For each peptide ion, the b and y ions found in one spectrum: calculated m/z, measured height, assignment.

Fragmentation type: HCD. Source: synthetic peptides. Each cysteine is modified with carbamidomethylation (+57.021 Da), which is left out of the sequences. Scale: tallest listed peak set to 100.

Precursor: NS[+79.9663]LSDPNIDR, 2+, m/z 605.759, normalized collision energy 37
175.119[18] (y1)
282.049[3] (b2)
290.146[4] (y2)
307.666[3] (y5++)
403.230[2] (y3)
517.273[4] (y4)
614.326[100] (y5)
729.353[7] (y6)
816.385[20] (y7)
929.469[3] (y8)

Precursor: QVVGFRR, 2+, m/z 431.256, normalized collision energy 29
175.119[100] (y1)
228.134[34] (b2)
268.159[4] (y4++)
317.693[20] (y5++)
327.203[3] (b3)
367.227[15] (y6++)
478.288[14] (y3)
535.310[31] (y4)
634.378[28] (y5)
687.394[17] (b6)
733.447[4] (y6)

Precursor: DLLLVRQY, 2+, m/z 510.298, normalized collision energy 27
182.081[5] (y1)
229.118[87] (b2)
310.140[2] (y2)
339.700[3] (y5++)
342.202[52] (b3)
396.242[12] (y6++)
455.286[9] (b4)
466.241[27] (y3)
554.355[1] (b5)
565.309[88] (y4)
678.393[100] (y5)
710.456[6] (b6)
791.477[60] (y6)
838.515[4] (b7)

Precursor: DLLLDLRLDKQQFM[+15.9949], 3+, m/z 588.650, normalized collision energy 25
166.053[1] (y1)
229.118[35] (b2)
313.122[2] (y2)
342.202[12] (b3)
455.286[2] (b4)
597.819[15] (y9++)
655.332[30] (y10++)
711.874[80] (y11++)
768.416[100] (y12++)

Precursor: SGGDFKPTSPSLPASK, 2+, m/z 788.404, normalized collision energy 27
147.113[3] (y1)
202.082[1] (b3)
234.145[11] (y2)
305.182[2] (y3)
317.109[15] (b4)
402.235[62] (y4)
464.178[29] (b5)
492.772[3] (y10++)
515.319[3] (y5)
556.819[10] (y11++)
592.273[12] (b6)
630.353[14] (y12++)
636.317[2] (b13++)
687.867[2] (y13++)
689.325[2] (b7)
699.404[13] (y7)
716.378[3] (y14++)
744.888[2] (y15++)
786.436[6] (y8)
790.373[2] (b8)
877.405[9] (b9)
887.483[4] (y9)
984.536[100] (y10)
1061.490[4] (b11)
1112.631[9] (y11)
1174.574[28] (b12)
1259.699[2] (y12)
1342.664[4] (b14)
1429.696[3] (b15)

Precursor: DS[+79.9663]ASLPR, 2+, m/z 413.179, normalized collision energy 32
175.119[12] (y1)
236.648[1] (y4++)
272.172[53] (y2)
283.033[2] (b2)
385.256[24] (y3)
472.288[100] (y4)
543.325[13] (y5)

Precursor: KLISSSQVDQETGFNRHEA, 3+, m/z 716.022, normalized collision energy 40
242.186[28] (b2)
355.270[44] (b3)
356.156[50] (y3)
387.188[6] (y6++)
415.699[6] (y7++)
442.302[16] (b4)
466.223[6] (y8++)
512.258[19] (y4)
529.334[16] (b5)
616.366[22] (b6)
626.300[31] (y5)
652.287[6] (y11++)
744.425[50] (b7)
773.369[25] (y6)
809.366[3] (y14++)
830.390[84] (y7)
843.493[12] (b8)
931.438[100] (y8)
958.520[19] (b9)
1060.481[41] (y9)
1188.539[34] (y10)
1303.566[25] (y11)
1402.635[9] (y12)

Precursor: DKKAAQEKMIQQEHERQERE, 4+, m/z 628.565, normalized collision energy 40
148.060[16] (y1)
244.129[16] (b2)
304.162[21] (y2)
359.186[9] (y5++)
372.224[3] (b3)
386.203[4] (b7++)
423.707[2] (y6++)
433.204[3] (y3)
443.261[7] (b4)
450.251[7] (b8++)
492.236[26] (y7++)
510.264[2] (b13+++)
514.298[4] (b5)
515.771[3] (b9++)
556.758[11] (y8++)
561.263[8] (y4)
572.313[2] (b10++)
620.787[26] (y9++)
642.357[5] (b6)
684.816[60] (y10++)
690.332[14] (y16+++)
714.012[21] (y17+++)
717.364[7] (y5)
741.358[80] (y11++)
756.710[19] (y18+++)
771.400[7] (b7)
806.878[100] (y12++)
870.926[43] (y13++)
935.447[30] (y14++)
983.465[3] (y7)
999.477[8] (y15++)
1034.995[10] (y16++)
1070.514[6] (y17++)

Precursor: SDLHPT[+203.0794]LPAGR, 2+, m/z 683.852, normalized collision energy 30
175.119[4] (y1)
400.230[10] (y4)
453.209[68] (b4)
457.751[2] (y7++)
513.314[4] (y5)
526.280[10] (y8++)
550.262[2] (b5)
582.822[94] (y9++)
817.441[4] (y6)
914.494[100] (y7)
1051.553[3] (y8)
1164.637[49] (y9)

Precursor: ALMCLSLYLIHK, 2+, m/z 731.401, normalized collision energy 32
147.113[20] (y1)
185.128[66] (b2)
284.172[65] (y2)
316.169[14] (b3)
397.256[22] (y3)
476.200[7] (b4)
510.340[27] (y4)
573.821[8] (y9++)
639.341[28] (y10++)
673.403[33] (y5)
786.487[21] (y6)
873.519[100] (y7)
986.603[57] (y8)
1146.634[63] (y9)
1277.674[34] (y10)

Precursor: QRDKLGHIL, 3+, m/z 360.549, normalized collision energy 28
132.102[11] (y1)
245.186[5] (y2)
285.167[2] (b2)
321.190[1] (b5++)
382.245[1] (y3)
400.194[5] (b3)
418.230[100] (b7++)
439.266[6] (y4)
474.772[10] (b8++)
528.289[6] (b4)
552.350[1] (y5)
698.394[2] (b6)
835.453[1] (b7)

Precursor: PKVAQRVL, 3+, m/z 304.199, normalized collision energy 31
132.102[49] (y1)
226.155[91] (b2)
231.170[9] (y2)
325.223[45] (b3)
340.714[51] (b6++)
387.271[100] (y3)
515.330[69] (y4)
586.367[91] (y5)
685.436[55] (y6)

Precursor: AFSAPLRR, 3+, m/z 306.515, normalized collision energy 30
175.119[40] (y1)
219.113[3] (b2)
271.182[72] (y4++)
306.701[29] (y5++)
331.220[2] (y2)
350.217[100] (y6++)
423.751[32] (y7++)
444.304[4] (y3)
541.357[24] (y4)
612.394[3] (y5)
699.426[3] (y6)